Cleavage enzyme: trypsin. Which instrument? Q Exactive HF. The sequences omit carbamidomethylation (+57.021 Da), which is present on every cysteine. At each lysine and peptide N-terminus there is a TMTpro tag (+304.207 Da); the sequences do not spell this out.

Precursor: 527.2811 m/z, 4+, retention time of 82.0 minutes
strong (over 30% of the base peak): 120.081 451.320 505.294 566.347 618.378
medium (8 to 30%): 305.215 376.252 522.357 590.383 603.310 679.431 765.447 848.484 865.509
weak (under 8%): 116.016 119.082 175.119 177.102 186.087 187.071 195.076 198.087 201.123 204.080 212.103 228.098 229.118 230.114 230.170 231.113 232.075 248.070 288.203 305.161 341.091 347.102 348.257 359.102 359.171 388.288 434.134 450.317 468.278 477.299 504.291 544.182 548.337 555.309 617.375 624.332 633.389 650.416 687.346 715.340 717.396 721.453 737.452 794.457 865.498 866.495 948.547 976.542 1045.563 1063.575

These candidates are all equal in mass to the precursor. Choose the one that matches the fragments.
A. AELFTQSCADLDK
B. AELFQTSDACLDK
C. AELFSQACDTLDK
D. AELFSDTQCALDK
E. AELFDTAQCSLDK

AELFTQSCADLDK, labeled A.

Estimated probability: 99%
Labelled peaks: y1 451.32, y2 566.35, y3 679.43, y4 794.46, y5 865.50, b1 376.25, b2 505.29, b3 618.38, b4 765.45, b5 866.50, y2-H2O 548.34, b5-H2O 848.48, b6-H2O 976.54, b7-H2O 1063.58, a1 348.26, a2 477.30, a3 590.38, a4 737.45, int(AD) 187.07, int(DL-CO) 201.12, int(CA-CO) 204.08, int(TQ-H2O) 212.10, int(DL) 229.12, int(TQ) 230.11, int(CA) 232.08, int(SC) 248.07, int(CAD) 347.10, int(SCAD) 434.13, imm. F 120.08, cleaved tag 305.22